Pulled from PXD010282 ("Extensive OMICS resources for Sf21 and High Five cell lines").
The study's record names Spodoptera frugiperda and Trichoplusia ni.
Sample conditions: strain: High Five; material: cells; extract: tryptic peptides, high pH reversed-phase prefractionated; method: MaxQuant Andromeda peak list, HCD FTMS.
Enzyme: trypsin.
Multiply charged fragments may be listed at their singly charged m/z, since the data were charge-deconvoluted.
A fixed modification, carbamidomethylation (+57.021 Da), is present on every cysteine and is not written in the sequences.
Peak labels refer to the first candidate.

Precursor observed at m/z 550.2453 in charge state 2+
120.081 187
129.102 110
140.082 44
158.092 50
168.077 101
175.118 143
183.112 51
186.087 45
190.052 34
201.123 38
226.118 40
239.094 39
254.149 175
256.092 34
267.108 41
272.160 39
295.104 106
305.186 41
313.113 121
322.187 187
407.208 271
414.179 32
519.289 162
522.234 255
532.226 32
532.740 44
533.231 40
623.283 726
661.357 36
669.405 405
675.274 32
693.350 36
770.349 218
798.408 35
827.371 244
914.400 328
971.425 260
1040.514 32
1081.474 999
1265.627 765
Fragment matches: 623.28 is y5, 914.40 is y8, 407.21 is y3, 971.43 is y9, 522.23 is y4, 827.37 is y7, 770.35 is y6, 120.08 is immonium F, 175.12 is y1, 313.11 is b4-17, 168.08 is b2-18, 158.09 is a2, 186.09 is b2, 256.09 is b3-17, 675.27 is b7-18
Putative IDs: {"QGSGFTN(deam)TMR": "99%"}
Calculated mass: 1098.4764 Da
Precursor error: -0.3 ppm
Share of listed intensity explained: 46%
Cleavages seen: 8 of 9
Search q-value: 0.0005
Neutral mass: 1098.476 Da